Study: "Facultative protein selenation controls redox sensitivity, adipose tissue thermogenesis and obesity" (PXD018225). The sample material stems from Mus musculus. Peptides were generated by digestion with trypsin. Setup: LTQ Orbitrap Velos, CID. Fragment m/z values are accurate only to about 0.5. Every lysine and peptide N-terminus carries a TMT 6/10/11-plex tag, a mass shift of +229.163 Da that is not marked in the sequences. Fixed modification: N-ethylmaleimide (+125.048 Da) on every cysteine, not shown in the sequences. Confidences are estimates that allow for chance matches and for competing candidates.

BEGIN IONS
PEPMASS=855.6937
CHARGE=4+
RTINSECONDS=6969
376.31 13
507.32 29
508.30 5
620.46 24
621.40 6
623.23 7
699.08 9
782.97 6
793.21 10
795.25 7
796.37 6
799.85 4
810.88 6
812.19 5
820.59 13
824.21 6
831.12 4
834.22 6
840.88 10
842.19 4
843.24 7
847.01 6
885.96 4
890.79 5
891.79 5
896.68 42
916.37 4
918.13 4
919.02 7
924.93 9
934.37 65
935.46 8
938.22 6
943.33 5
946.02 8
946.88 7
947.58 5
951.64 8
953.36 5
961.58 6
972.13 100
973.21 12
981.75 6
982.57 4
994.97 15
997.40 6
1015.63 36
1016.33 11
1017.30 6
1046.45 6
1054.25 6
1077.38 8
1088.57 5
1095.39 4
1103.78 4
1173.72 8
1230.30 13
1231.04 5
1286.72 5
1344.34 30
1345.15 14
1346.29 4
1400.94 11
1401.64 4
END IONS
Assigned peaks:
m/z 376.31: y(1)
m/z 507.32: y(2)
m/z 620.46: y(3)
m/z 961.58: y(6)
m/z 1046.45: b(9)
m/z 1103.78: b(10)
m/z 699.08: b(13)++
m/z 994.97: b(19)++
m/z 1173.72: b(21)++
m/z 1230.30: b(22)++
m/z 1286.72: b(23)++
m/z 1344.34: b(24)++
m/z 1400.94: b(25)++
m/z 508.30: y(2) isotope
m/z 621.40: y(3) isotope
Possible peptides:
- GPEGPQGPPGHVGPPGPDECEILDIIMK - almost certain
Modified residues: only the fixed ones | Share of listed intensity explained: 26% | Backbone bonds with an ion: 11 of 27 | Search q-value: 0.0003 | Protein's organism: Mus musculus | Order taken from the database: G1-P9, H11-G13, P14-E19, C20-E21